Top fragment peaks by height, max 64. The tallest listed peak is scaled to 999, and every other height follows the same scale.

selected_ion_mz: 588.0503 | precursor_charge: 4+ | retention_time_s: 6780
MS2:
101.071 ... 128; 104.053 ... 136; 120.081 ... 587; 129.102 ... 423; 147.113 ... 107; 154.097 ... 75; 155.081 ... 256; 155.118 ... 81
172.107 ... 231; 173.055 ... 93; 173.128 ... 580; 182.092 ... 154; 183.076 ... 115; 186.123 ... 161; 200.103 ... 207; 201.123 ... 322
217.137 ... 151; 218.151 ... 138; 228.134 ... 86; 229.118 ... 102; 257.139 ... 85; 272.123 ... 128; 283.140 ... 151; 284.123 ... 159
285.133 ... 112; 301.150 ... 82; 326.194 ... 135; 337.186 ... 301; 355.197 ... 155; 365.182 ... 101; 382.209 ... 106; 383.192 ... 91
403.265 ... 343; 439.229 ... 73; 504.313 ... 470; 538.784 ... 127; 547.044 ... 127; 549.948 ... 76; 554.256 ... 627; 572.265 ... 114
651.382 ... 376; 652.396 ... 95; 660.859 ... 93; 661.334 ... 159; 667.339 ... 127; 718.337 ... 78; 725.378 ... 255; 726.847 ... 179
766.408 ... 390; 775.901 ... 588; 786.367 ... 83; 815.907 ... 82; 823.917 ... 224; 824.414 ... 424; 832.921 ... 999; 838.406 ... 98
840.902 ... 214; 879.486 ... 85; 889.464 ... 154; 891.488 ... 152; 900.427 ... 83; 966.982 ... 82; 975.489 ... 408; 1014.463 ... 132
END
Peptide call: QATVGDINTERPGMLDFTGKAK
Estimated probability: 99%
Alternative assignments: none in contention
Mods: none; Chemical formula: C100H165N29O34S; Monoisotopic mass: 2348.1794 Da; Error: -3.1 ppm; Share of listed intensity explained: 78%; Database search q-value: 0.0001; From protein: Acyl-CoA-binding protein (DBI, P07108); Taxon: Homo sapiens
What each peak is:
mz,ion
101.071,a1+
104.053,immonium M
120.081,immonium F
129.102,y1-H2O+
147.113,y1+
155.081,int. PG
172.107,a2+
173.055,int. GD
182.092,b2-H2O+
183.076,b2-NH3+
186.123,int. GK
200.103,b2+
201.123,y2-NH3+
218.151,y2+
228.134,int. IN
229.118,int. DI
272.123,int. VGD
283.140,b3-H2O+
284.123,b3-NH3+
301.150,b3+
326.194,y6++
382.209,b4-H2O+
383.192,b4-NH3+
403.265,y4+
439.229,b5-H2O+
504.313,y5+
554.256,b6-H2O+
572.265,b6+
651.382,y6+
660.859,y12++
667.339,b7-H2O+
725.378,y13++
726.847,b14-H2O++
766.408,y7+
775.901,y14++
823.917,y15-H2O++
824.414,y15-NH3++
832.921,y15++
840.902,b16-H2O++
879.486,y8+
889.464,y16++
966.982,y18-NH3++
975.489,y18++

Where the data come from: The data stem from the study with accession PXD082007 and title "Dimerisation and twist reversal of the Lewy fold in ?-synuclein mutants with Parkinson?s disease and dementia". The sample was taken from Homo sapiens. Sarkosyl-insoluble pellets dissolved in hexafluoroisopropanol, dried, reduced/alkylated in urea, digested with Lys-C then trypsin, desalted on C18/Poros R3 stage tips; label-free LC-MS/MS on Q Exactive Plus Orbitrap. Recorded for this sample: material: brain; extract: sarkosyl-insoluble fraction; method: label-free LC-MS/MS, Q Exactive Plus. Proteolytic enzyme: trypsin. MS2 fragmentation method: HCD.